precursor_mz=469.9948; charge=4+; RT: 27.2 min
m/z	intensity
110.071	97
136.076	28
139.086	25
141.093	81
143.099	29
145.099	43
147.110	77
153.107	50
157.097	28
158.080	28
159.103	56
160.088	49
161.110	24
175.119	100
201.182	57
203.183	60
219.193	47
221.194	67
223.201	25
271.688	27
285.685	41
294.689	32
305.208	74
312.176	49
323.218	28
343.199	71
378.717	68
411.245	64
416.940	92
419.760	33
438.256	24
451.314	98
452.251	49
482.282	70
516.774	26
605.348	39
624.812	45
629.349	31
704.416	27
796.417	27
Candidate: [iTRAQ8plex]-KHDAFETDFAVHR
Reliability: 95%
Modified residues: an iTRAQ 8-plex tag on the N-terminus
Calculated mass: 1875.9534 Da
Bonds covered: 10 of 12
Measured neutral mass: 1875.950 Da
Peak annotations:
110.071	97	imm. H
136.076	28	?
139.086	25	?
141.093	81	?
143.099	29	?
145.099	43	?
147.110	77	?
153.107	50	?
157.097	28	?
158.080	28	?
159.103	56	?
160.088	49	?
161.110	24	?
175.119	100	y1
201.182	57	?
203.183	60	?
219.193	47	?
221.194	67	?
223.201	25	?
271.688	27	?
285.685	41	b2 2+
294.689	32	?
305.208	74	?
312.176	49	y2
323.218	28	?
343.199	71	b3 2+
378.717	68	b4 2+
411.245	64	y3
416.940	92	?
419.760	33	?
438.256	24	?
451.314	98	?
452.251	49	b5 2+
482.282	70	y4
516.774	26	b6 2+
605.348	39	?
624.812	45	b8 2+
629.349	31	y5
704.416	27	?
796.417	27	?

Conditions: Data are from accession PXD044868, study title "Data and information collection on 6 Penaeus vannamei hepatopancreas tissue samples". This one is from Penaeus vannamei. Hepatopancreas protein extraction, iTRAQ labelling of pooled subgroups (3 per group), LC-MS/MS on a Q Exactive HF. Protease: trypsin. Tandem mass spectra were obtained on Q Exactive HF.